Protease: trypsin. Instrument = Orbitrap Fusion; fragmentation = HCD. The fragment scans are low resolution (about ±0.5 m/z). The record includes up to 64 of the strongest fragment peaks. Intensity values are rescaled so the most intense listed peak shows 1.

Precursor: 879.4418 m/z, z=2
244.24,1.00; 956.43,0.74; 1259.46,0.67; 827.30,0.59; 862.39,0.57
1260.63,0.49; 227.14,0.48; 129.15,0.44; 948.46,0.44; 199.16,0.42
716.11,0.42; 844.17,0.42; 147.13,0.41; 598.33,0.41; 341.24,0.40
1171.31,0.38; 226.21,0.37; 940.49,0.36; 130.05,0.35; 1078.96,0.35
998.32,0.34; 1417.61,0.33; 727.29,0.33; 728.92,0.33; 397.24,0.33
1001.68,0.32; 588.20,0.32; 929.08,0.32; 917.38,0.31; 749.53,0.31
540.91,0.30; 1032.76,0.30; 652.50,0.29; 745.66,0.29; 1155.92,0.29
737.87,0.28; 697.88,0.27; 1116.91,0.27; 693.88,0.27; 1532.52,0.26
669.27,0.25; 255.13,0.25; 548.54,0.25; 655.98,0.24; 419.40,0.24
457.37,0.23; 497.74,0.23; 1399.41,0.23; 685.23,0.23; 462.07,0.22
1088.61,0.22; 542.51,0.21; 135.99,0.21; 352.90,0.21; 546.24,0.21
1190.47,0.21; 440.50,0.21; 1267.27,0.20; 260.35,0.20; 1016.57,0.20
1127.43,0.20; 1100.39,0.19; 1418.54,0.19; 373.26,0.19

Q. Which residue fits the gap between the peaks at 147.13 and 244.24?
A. The match is proline (P): gap 97.11, residue mass 97.05.

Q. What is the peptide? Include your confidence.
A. LLNGTGDMETGAGPTVPK
Confidence: high

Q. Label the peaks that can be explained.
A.
m/z 129.15: y(1)-H2O
m/z 147.13: y(1)
m/z 199.16: a(2)
m/z 226.21: y(2)-H2O
m/z 227.14: b(2)
m/z 244.24: y(2)
m/z 341.24: b(3)
m/z 598.33: y(6)
m/z 669.27: y(7)
m/z 827.30: y(9)
m/z 956.43: y(10)
m/z 1259.46: y(13)
m/z 1260.63: y(13) iso1
m/z 1417.61: y(15)
m/z 1418.54: y(15) iso1

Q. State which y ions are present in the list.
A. y1, y2, y6, y7, y9, y10, y13 and y15.